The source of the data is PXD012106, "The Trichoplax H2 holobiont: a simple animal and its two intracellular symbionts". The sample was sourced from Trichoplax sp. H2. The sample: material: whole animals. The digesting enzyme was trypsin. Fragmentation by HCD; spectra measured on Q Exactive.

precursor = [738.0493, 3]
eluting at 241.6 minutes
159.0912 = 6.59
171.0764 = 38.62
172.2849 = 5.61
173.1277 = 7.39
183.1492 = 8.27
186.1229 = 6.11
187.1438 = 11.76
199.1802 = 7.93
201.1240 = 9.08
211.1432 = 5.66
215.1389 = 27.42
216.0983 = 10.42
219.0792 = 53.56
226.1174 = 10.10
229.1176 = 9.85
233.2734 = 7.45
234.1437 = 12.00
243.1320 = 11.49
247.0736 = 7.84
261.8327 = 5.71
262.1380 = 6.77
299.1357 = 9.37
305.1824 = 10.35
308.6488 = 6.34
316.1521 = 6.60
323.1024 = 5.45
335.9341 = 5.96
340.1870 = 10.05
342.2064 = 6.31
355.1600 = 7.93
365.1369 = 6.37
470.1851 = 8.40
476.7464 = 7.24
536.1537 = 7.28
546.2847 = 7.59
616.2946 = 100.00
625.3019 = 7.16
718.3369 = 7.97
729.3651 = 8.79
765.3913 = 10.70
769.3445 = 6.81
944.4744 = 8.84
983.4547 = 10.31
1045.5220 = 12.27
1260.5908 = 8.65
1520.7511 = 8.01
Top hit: LENSPIESVVVTNTIPQEDK (confidence 0.90)
Monoisotopic mass: 2211.1271 Da | Backbone bonds with an ion: 6 of 19 | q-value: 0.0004 | From protein: Ribose-phosphate pyrophosphokinase 2 (TRIADDRAFT_25357, B3RXQ0) | Position in protein: 263-282 | Stretches of unproven order: L1-E2, N3-V11, N13-T14, P16-E18, D19-K20
Fragment ions:
m/z 215.1389: a(2)
m/z 243.1320: b(2)
m/z 262.1380: y(2)
m/z 299.1357: NSP internal
m/z 308.6488: y(5)²⁺
m/z 340.1870: PIE internal
m/z 355.1600: PQE internal
m/z 470.1851: PQED internal
m/z 616.2946: y(5)
m/z 729.3651: y(6)
m/z 765.3913: b(7)-H2O
m/z 944.4744: y(8)
m/z 1045.5220: y(9)